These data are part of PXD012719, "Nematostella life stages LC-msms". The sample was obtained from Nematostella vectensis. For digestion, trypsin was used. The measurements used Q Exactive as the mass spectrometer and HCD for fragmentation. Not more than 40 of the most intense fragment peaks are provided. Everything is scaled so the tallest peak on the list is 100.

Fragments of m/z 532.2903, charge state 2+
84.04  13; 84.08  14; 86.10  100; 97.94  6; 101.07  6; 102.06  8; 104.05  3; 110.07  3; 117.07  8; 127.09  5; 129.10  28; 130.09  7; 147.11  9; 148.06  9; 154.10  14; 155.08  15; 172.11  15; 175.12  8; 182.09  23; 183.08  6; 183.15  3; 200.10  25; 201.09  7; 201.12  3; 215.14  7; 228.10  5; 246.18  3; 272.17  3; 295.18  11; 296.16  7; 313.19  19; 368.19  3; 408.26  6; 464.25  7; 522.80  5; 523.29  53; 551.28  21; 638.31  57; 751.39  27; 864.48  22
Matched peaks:
mz,ion
175.12,y1
464.25,y4
551.28,y5
638.31,y6
751.39,y7
864.48,y8
200.10,b2
313.19,b3
182.09,b2-H2O
183.08,b2-NH3
295.18,b3-H2O
296.16,b3-NH3
408.26,b4-H2O
101.07,a1
172.11,a2
523.29,precursor-H2O++
201.12,internal LS
84.04,Q-NH3 immonium
86.10,L/I immonium
Likeliest peptide: QALLSSSTTR (99%)
Modifications: none
Formula: C43H78N14O17
Error: -0.8 ppm
Explained intensity: 72%
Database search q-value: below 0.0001
Source protein: CUB domain-containing protein (NEMVEDRAFT_v1g232647, A7S3L6)
Location: 158-167
Protein's organism: Nematostella vectensis